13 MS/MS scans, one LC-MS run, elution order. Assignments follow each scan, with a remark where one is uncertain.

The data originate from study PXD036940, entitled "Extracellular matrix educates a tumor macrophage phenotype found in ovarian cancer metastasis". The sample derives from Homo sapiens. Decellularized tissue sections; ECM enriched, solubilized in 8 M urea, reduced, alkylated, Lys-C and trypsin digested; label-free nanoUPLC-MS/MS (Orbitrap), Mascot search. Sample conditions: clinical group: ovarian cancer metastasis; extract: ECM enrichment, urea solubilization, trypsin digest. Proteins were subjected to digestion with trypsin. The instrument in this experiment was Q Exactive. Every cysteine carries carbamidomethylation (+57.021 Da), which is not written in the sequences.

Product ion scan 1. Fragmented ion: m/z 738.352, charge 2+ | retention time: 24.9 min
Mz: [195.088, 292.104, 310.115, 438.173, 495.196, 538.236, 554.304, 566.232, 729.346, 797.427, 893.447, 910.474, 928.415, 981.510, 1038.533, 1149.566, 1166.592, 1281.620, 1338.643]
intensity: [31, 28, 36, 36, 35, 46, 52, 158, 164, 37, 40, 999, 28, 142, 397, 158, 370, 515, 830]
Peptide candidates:
1) HGDAGGIVPQYSM[+15.9949]K | 0.50
2) HGDAGGIVP[+15.9949]QYSMK | 0.25
3) anything else | 0.25
The peaks do not settle the modification site.
Peak labels (best match):
y13	1338.643
y12	1281.620
y9	1038.533
y11	1166.592
precursor-H2O++	729.346
y11-NH3	1149.566
y8	981.510
b5	438.173
b3	310.115
b6	495.196
b2	195.088
b3-H2O	292.104

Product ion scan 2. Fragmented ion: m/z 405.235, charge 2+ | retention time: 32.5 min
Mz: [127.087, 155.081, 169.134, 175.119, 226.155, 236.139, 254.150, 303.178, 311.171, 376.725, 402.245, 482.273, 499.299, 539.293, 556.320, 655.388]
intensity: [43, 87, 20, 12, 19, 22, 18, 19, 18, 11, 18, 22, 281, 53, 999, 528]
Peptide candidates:
1) GPVGPVGAR | 0.99
Mods: none
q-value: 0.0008
Protein's organism: Homo sapiens
Peak labels:
y6	556.320
y7	655.388
y5	499.299
b2	155.081
y6-NH3	539.293
a2	127.087
y5-NH3	482.273
b3-H2O	236.139
a3	226.155
y3	303.178
y4	402.245
b4	311.171
b3	254.150
y1	175.119
y8++	376.725

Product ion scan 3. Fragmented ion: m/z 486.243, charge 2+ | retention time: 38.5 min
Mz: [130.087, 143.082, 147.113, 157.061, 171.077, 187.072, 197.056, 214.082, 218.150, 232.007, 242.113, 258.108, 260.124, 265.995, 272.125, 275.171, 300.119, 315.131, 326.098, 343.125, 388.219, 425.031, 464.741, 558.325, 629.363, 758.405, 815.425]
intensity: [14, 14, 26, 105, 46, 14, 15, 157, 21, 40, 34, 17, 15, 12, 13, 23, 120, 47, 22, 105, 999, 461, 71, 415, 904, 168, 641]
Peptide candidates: not identified

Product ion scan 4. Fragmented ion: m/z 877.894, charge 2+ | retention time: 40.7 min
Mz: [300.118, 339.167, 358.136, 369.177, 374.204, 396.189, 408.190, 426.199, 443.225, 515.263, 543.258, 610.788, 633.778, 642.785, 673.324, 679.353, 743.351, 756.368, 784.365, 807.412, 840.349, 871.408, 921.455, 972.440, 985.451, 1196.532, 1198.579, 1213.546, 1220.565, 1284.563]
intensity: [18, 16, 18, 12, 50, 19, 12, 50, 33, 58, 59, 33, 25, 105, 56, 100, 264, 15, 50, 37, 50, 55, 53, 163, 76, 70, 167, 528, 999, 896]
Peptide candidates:
1) GENGLP[+15.9949]GENGAP[+15.9949]GPM[+15.9949]GPR | 0.15
2) GENGLP[+15.9949]GENGAP[+15.9949]GPMGP[+15.9949]R | 0.10
3) GENGLP[+15.9949]GENGAP[+15.9949]GP[+15.9949]MGPR | 0.10
4) anything else | 0.65
The peaks do not settle the modification site.
Peak labels (best match):
y13-CH4SO	1220.565
y13	1284.563
y7	743.351
y13++	642.785
y7-CH4SO	679.353
y10	985.451
y9	871.408
y10-CH4SO	921.455
y9-CH4SO	807.412
y13-CH4SO++	610.788
y13-H2O++	633.778
b4	358.136
internal P[+15.9949]GE	300.118
internal AP[+15.9949]GP	339.167

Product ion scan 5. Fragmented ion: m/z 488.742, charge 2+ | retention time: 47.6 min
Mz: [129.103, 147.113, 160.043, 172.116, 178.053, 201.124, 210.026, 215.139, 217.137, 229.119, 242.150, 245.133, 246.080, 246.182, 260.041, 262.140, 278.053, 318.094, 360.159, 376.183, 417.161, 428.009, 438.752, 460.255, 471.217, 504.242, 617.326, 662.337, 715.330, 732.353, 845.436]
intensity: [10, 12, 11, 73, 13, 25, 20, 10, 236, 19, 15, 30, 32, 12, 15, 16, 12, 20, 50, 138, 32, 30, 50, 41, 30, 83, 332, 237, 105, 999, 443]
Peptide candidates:
1) MLDLQNN[+0.9840]K | 0.95
Mods: deamidation on N7
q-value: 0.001
Protein's organism: Homo sapiens
Peak labels:
y6	732.353
y7	845.436
y5	617.326
a2	217.137
y3	376.183
y6-NH3	715.330
y4	504.242
b3	360.159
internal DLQN	471.217
b2	245.133
internal LD-CO	201.124
internal LD	229.119
y2	262.140
internal LQ	242.150
y1	147.113
y1-H2O	129.103

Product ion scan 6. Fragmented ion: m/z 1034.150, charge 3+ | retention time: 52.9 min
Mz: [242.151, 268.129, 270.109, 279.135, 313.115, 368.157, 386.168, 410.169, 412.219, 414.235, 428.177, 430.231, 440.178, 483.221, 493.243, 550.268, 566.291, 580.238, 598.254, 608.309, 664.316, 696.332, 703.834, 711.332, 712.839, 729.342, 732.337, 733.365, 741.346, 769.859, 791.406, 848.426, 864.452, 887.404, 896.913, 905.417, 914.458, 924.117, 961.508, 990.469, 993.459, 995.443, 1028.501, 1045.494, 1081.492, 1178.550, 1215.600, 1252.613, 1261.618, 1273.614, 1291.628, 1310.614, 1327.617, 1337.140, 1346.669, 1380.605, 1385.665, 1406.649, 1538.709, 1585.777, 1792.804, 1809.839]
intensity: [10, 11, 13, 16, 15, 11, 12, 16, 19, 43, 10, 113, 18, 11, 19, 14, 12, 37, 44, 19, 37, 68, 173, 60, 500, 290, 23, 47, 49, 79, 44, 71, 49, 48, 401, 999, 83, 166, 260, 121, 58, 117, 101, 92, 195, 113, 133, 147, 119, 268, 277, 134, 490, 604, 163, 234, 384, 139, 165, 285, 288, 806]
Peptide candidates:
1) GDTGPP[+15.9949]GPQGLQGLP[+15.9949]GTGGPP[+15.9949]GENGKP[+15.9949]GEP[+15.9949]GP[+15.9949]K | 0.40
2) anything else | 0.60
Peak labels:
y19++	905.417
y19	1809.839
y28++	1337.140
y14++	712.839
y13	1327.617
y19-NH3++	896.913
y29++	1385.665
y7	729.342
y19-NH3	1792.804
b14	1291.628
b14-H2O	1273.614
y14-H2O++	703.834
y16	1538.709
y14-H2O	1406.649
y21++	990.469
y4	430.231
b13	1178.550
y10	1028.501
y22-H2O++	1045.494
y9	914.458
y16++	769.859
y7-H2O	711.332
b11	993.459
y15++	741.346
b7	598.254
b7-H2O	580.238
y13++	664.316
y15-H2O++	732.337
internal PP[+15.9949]GPQ	493.243
y4-H2O	412.219
b5-H2O	410.169
b4-H2O	313.115
internal P[+15.9949]GPQGL	566.291
internal P[+15.9949]GTGG	386.168
internal GPP[+15.9949]	268.129
internal P[+15.9949]GTGGP	483.221
b5	428.177
y2-H2O	242.151

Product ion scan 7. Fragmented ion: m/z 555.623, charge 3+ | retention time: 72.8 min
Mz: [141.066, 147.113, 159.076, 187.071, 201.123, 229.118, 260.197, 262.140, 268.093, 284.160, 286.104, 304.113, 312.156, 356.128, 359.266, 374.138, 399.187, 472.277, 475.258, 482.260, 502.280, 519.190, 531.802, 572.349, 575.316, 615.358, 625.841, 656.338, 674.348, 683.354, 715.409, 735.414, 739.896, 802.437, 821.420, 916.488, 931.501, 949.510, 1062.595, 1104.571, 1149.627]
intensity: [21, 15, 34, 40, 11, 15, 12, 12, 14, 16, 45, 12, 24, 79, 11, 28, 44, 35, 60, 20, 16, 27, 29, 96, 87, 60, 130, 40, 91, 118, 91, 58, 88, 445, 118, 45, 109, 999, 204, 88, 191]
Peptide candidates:
1) GELN[+0.9840]TSIFSSRPIDK | 0.90
Mods: deamidation on N4
Protein's organism: Homo sapiens
Peak labels:
y8	949.510
y7	802.437
y9	1062.595
y10	1149.627
y11++	625.841
y12++	683.354
y8-H2O	931.501
y6	715.409
y12-H2O++	674.348
y13++	739.896
y10++	575.316
y8++	475.258
internal N[+0.9840]TS-H2O	286.104
b2	187.071
y4	472.277
a2	159.076
y9++	531.802
internal LN[+0.9840]	229.118
y1	147.113
y2	262.140
internal N[+0.9840]TS	304.113
internal SI	201.123

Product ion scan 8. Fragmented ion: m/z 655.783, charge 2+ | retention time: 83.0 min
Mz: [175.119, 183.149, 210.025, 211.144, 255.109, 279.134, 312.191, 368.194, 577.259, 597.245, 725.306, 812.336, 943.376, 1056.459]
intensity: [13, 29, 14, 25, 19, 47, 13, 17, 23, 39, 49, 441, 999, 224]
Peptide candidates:
1) [+43.0058]-NPIMSQCFDR | 0.85
2) anything else | 0.15
Mods: carbamylation on the N-terminus
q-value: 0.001
Protein's organism: Homo sapiens
Peak labels:
y7	943.376
y6	812.336
y8	1056.459
y5	725.306
y4	597.245
internal PI-CO	183.149
internal PI	211.144
y9++	577.259
b2	255.109
b3	368.194
y1	175.119

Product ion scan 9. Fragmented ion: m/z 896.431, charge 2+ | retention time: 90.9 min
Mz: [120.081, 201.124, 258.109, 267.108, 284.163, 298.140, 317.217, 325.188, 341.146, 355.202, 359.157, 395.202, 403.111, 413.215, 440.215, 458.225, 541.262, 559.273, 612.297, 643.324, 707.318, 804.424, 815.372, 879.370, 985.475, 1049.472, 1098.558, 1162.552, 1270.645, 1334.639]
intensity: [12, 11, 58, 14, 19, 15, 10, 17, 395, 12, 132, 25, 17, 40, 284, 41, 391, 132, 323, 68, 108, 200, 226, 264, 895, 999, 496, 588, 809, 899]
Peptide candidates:
1) [+43.0058]-DVTVTAIGIGDM[+15.9949]FHEK | 0.85
2) anything else | 0.15
Mods: carbamylation on the N-terminus and oxidation on M12
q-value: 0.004
Protein's organism: Homo sapiens
Peak labels:
y9	1049.472
y12	1334.639
y9-CH4SO	985.475
y12-CH4SO	1270.645
y10	1162.552
y10-CH4SO	1098.558
b3-H2O	341.146
b5-H2O	541.262
b6-H2O	612.297
b4-H2O	440.215
y7	879.370
y7-CH4SO	815.372
b3	359.157
b5	559.273
y5	707.318
y5-CH4SO	643.324
b2	258.109
b4	458.225
y3	413.215
y3-H2O	395.202
internal HE	267.108
immonium F	120.081
internal VT	201.124

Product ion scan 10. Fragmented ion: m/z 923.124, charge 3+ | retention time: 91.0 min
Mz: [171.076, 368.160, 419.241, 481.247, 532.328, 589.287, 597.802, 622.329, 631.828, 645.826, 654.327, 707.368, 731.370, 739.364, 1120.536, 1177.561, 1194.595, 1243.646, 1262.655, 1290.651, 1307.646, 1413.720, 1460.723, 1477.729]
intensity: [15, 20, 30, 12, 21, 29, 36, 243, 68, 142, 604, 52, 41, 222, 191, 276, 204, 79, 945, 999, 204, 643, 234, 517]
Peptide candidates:
1) GPP[+15.9949]GRP[+15.9949]GLP[+15.9949]GADGLP[+15.9949]GP[+15.9949]P[+15.9949]GTMLM[+15.9949]LPFR | 0.15
2) GP[+15.9949]PGRP[+15.9949]GLP[+15.9949]GADGLP[+15.9949]GP[+15.9949]P[+15.9949]GTMLM[+15.9949]LPFR | 0.05
3) GPP[+15.9949]GRP[+15.9949]GLP[+15.9949]GADGLP[+15.9949]GP[+15.9949]P[+15.9949]GTM[+15.9949]LMLPFR | 0.05
4) anything else | 0.75
The peaks do not settle the modification site.
Peak labels (best match):
b14	1290.651
a14	1262.655
y13-CH4SO	1413.720
y11++	654.327
y13	1477.729
b13	1177.561
y11-CH4SO++	622.329
b16	1460.723
y13++	739.364
y11	1307.646
y10	1194.595
b12	1120.536
b14++	645.826
y11-CH4SO	1243.646
y13-CH4SO++	707.368
y10++	597.802
y3	419.241
b13++	589.287
y4	532.328
internal P[+15.9949]G	171.076
b5	481.247

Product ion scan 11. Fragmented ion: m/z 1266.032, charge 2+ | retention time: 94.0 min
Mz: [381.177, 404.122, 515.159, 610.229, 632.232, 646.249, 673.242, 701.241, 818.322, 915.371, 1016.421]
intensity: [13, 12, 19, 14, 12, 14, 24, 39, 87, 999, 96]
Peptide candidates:
1) IECQDVLDCADPVTPPGECCPV | 0.60
2) anything else | 0.40
Peak labels:
y8	915.371
y9	1016.421
y7	818.322
internal PPGECC	701.241
b5	646.249
internal PPGE	381.177
internal CQD	404.122

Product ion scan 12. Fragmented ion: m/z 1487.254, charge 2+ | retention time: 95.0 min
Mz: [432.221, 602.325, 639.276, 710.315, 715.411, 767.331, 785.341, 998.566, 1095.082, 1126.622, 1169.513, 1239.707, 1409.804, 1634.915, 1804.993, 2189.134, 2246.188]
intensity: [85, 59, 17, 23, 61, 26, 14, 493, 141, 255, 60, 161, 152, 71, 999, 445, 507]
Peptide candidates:
1) GPSGEAGTAGP[+15.9949]P[+15.9949]GTP[+15.9949]GPQGLLGAP[+15.9949]GILGLP[+15.9949]GSR | 0.40
2) anything else | 0.60
Peak labels:
y19	1804.993
y24	2246.188
y10	998.566
y12	1126.622
y13	1239.707
y15	1409.804
y23++	1095.082
y4	432.221
y17	1634.915
y7	715.411
b14	1169.513
y6	602.325
b10-H2O	767.331
b9-H2O	710.315
b8-H2O	639.276
b10	785.341

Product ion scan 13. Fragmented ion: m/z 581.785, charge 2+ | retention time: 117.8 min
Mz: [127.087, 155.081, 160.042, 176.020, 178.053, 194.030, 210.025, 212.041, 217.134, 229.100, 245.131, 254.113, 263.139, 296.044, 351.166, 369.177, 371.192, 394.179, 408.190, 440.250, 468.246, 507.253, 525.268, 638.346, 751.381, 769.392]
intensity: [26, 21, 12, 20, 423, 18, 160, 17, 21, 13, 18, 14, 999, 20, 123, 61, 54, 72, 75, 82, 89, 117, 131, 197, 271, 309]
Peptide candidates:
1) GPP[+15.9949]GTVIMMPF | 0.60
2) anything else | 0.40
Peak labels:
y2	263.139
b8	769.392
b8-H2O	751.381
b7	638.346
b6	525.268
b6-H2O	507.253
internal PP[+15.9949]GTV	468.246
b5-H2O	408.190
y3	394.179
internal PP[+15.9949]GT	369.177
internal P[+15.9949]GTV	371.192
a2	127.087
b2	155.081
internal IM	245.131
internal MP	229.100